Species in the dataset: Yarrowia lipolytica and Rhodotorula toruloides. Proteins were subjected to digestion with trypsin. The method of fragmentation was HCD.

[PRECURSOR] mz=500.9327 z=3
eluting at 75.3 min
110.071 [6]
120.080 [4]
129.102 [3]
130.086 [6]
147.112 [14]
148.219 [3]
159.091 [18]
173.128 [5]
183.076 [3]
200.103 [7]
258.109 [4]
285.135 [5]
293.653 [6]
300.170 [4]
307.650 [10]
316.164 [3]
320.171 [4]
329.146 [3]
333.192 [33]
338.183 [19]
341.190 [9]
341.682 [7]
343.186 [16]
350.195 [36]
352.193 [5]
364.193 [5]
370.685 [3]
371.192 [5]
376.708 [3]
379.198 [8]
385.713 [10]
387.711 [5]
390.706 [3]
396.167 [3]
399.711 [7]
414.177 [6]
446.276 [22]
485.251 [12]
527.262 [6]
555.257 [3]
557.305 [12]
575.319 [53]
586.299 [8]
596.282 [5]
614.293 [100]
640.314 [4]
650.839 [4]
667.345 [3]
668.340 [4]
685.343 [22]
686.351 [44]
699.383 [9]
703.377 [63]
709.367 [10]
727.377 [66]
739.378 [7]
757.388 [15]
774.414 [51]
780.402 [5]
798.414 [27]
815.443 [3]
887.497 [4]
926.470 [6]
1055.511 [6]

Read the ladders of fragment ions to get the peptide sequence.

Precursor (3+) at m/z 500.9327: neutral mass 1499.776 Da.

y series read C-terminus first; origin at water plus a proton (19.018):
y1 147.112: +128.094 = K
y2 333.192: +186.080 = W
y3 446.276: +113.084 = L/I
y4 575.319: +129.043 = E
y5 703.377: +128.058 = Q
y6 774.414: +71.037 = A
y7 887.497: +113.083 = L/I
From the last y ion to the whole peptide (MH+): 613.29 = a gap, not read here

In the b series, reading runs from the N-terminus and begins at a proton (1.007):
b(n) 338.183: +337.176 = a gap, not read here
b(n) 485.251: +147.068 = F
b(n) 614.293: +129.042 = E
b(n) 727.377: +113.084 = L/I
b(n) 798.414: +71.037 = A
b(n) 926.470: +128.056 = Q
b(n) 1055.511: +129.041 = E
Interval from the last b ion to the full peptide (MH+ less H2O): 427.26 = a gap, not read here

Putting the steps together: <337.176>FELAQELWK. This is not a full sequence. Each L may be isoleucine.

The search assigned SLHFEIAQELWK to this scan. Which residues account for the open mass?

- SLH: calculated 337.175, observed 337.176
Calculated mass 1499.777 Da; observed 1499.776 Da.

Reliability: 0.99
Peak identities: immonium H (110.071); immonium F (120.080); y1-H2O (129.102); y1-NH3 (130.086); y1 (147.112); immonium W (159.091); a2 (173.128); internal AQ (200.103); internal QE (258.109); internal HF (285.135); internal LW (300.170); b5++ (307.650); y2-NH3 (316.164); b3-H2O (320.171); internal AQE (329.146); y2 (333.192); b3 (338.183); y5-H2O++ (343.186); y5++ (352.193); b6++ (364.193); internal QEL (371.192); y6-NH3++ (379.198); y6++ (387.711); b7-H2O++ (390.706); internal HFE-H2O (396.167); b7++ (399.711); internal HFE (414.177); y3 (446.276); b4 (485.251); internal LHFE (527.262); y4-H2O (557.305); y4 (575.319); a5 (586.299); b5-H2O (596.282); b5 (614.293); y10++ (650.839); y5-NH3 (686.351); a6 (699.383); y5 (703.377); b6-H2O (709.367); b6 (727.377); y6-NH3 (757.388); y6 (774.414); b7-H2O (780.402); b7 (798.414); y7 (887.497); b8 (926.470); b9 (1055.511)